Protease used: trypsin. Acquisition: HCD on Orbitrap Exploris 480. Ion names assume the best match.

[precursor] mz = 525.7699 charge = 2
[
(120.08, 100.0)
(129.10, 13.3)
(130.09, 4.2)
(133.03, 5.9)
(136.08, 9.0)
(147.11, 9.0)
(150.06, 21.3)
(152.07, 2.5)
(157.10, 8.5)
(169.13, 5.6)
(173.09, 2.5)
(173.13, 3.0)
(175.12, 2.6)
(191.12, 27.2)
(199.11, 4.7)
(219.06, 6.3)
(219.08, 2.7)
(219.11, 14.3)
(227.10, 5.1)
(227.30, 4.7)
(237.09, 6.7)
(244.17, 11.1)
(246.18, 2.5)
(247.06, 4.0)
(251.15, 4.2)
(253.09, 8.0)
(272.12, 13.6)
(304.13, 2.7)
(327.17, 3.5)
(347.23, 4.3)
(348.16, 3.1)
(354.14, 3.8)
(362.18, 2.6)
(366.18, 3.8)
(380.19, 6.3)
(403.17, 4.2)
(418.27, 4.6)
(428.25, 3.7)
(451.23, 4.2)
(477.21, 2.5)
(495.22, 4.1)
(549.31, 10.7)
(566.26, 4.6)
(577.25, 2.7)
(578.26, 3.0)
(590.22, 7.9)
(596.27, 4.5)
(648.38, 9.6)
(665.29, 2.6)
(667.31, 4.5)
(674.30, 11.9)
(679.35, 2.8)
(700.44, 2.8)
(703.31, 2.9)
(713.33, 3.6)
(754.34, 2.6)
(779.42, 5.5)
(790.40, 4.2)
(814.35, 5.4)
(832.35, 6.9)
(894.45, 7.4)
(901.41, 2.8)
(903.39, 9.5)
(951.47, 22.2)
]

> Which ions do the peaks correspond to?
y1 147.11
y2 246.18
y3 347.23
y4 418.27
y5 549.31
y6 648.38
y7 779.42
y8 894.45
y9 951.47
b2 157.10
b3 272.12
b4 403.17
y1-NH3 130.09
a2 129.10
int. MAT 304.13

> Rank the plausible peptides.
VGDMVMATVK (very strong)

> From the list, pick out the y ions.
y1, y2, y3, y4, y5, y6, y7, y8 and y9.

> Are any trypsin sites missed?
None present.

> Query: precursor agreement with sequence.
The mass error is +0.3 ppm, as the calculated m/z is 525.7697.

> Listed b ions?
b2, b3 and b4.